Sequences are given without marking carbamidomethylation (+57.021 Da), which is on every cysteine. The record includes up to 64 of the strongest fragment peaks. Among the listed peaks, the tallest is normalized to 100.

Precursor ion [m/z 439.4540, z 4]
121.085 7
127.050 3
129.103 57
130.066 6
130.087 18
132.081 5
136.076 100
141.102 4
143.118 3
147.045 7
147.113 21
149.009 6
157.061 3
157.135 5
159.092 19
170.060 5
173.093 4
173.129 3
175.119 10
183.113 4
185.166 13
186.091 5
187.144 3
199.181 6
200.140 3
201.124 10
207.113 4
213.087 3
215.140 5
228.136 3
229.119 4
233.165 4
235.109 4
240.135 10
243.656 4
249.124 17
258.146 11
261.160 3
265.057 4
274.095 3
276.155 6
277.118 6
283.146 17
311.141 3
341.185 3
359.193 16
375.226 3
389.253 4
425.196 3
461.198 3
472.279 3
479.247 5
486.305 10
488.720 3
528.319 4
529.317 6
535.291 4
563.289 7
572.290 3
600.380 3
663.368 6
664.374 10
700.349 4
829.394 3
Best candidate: YFEGDWKEHGMVEK, probability 99%
Modified residues: none; Elemental formula: C80H111N19O24S; Monoisotopic mass: 1753.7770 Da; Precursor mass error: +5.6 ppm; Backbone bonds with an ion: 9 of 13; Protein match: Hydrazine synthase subunit alpha (kuste2861, Q1Q0T2); Taxon: Kuenenia stuttgartiensis; Measured neutral mass: 1753.787 Da
What each peak is:
mz,ion
129.10,y1-H2O
130.09,y1-NH3
136.08,Y immonium
147.11,y1
159.09,W immonium
201.12,int. VE-CO
229.12,int. VE
249.12,int. FE-CO
258.15,y2-H2O
276.16,y2
277.12,int. FE
283.15,a2
311.14,b2
375.23,y3
425.20,int. HGMV
479.25,y8 2+
563.29,y5
572.29,y9 2+
700.35,y6
829.39,y7

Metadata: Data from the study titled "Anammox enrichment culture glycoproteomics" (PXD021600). Species in the dataset: Candidatus Kuenenia stuttgartensis and Candidatus Brocadia sapporoensis. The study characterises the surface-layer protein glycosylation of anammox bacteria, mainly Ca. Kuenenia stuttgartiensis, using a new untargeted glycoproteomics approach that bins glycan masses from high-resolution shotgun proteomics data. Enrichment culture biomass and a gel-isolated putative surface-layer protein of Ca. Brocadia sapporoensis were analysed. The sample: material: enrichment culture biomass. The peptides result from digestion with trypsin. Data were collected with HCD fragmentation on Q Exactive.